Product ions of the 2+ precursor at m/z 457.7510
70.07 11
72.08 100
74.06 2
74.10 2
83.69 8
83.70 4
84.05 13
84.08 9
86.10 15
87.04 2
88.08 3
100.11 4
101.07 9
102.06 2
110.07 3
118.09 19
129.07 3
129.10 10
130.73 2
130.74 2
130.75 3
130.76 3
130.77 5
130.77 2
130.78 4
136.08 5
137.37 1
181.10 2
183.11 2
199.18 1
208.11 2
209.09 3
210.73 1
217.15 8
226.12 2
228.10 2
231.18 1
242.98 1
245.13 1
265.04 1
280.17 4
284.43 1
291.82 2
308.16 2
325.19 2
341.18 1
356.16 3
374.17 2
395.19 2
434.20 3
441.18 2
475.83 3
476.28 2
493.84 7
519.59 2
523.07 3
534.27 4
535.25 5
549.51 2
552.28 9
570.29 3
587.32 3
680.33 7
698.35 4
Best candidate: QPVSGTQVV
Est. probability: 99%
Modified residues: none; Elemental formula: C39H67N11O14; Theoretical neutral mass: 913.4869 Da; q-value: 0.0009; Taxon: Homo sapiens; Precursor neutral mass: 913.487 Da; Residues the ladder does not order: Q1-P2, S4-T6
Ion assignments:
70.07 11 imm. P
72.08 100 imm. V
74.06 2 imm. T
74.10 2 none
83.69 8 none
83.70 4 none
84.05 13 imm. Q-NH3
84.08 9 none
86.10 15 none
87.04 2 none
88.08 3 none
100.11 4 none
101.07 9 a1
102.06 2 none
110.07 3 none
118.09 19 y1
129.07 3 none
129.10 10 none
130.73 2 none
130.74 2 none
130.75 3 none
130.76 3 none
130.77 5 none
130.77 2 none
130.78 4 none
136.08 5 none
137.37 1 none
181.10 2 none
183.11 2 none
199.18 1 none
208.11 2 b2-H2O
209.09 3 b2-NH3
210.73 1 none
217.15 8 y2
226.12 2 b2
228.10 2 none
231.18 1 none
242.98 1 none
245.13 1 none
265.04 1 none
280.17 4 none
284.43 1 none
291.82 2 none
308.16 2 b3-NH3
325.19 2 b3
341.18 1 internal PVSG
356.16 3 none
374.17 2 internal SGTQ
395.19 2 b4-NH3
434.20 3 none
441.18 2 none
475.83 3 none
476.28 2 none
493.84 7 none
519.59 2 none
523.07 3 none
534.27 4 none
535.25 5 none
549.51 2 none
552.28 9 b6-H2O
570.29 3 b6
587.32 3 none
680.33 7 b7-H2O
698.35 4 b7

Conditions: Sample: Homo sapiens. Experimental condition: material: leukemic blasts; clinical group: acute myeloid leukemia; extract: MHC class I peptides. Undigested sample; no protease applied. Run on Q Exactive HF.